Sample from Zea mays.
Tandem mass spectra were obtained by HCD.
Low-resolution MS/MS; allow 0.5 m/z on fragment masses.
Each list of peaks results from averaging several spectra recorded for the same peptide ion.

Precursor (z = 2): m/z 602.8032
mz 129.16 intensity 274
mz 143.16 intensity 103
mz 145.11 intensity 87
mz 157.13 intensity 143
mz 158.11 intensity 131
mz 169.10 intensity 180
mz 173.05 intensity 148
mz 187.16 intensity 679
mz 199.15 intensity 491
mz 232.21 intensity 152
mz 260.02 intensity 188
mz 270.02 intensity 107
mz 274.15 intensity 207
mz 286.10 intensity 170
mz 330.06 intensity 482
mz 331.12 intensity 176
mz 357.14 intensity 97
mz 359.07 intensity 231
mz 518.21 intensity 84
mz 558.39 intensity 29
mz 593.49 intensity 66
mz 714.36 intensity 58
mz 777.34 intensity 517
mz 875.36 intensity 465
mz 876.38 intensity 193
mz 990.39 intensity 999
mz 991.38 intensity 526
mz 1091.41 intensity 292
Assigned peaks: 232.21 = y2, 875.36 = y8, 990.39 = y9, 1091.41 = y10, 330.06 = b3, 157.13 = y1-H2O, 286.10 = y3-NH3, 558.39 = y5-H2O, 187.16 = a2, 593.49 = prec-H2O^2, 876.38 = y8 M+1, 991.38 = y9 M+1
Proposed peptide: LTDVAEC(cam)LAGR, probability 90%
Matched intensity: 58%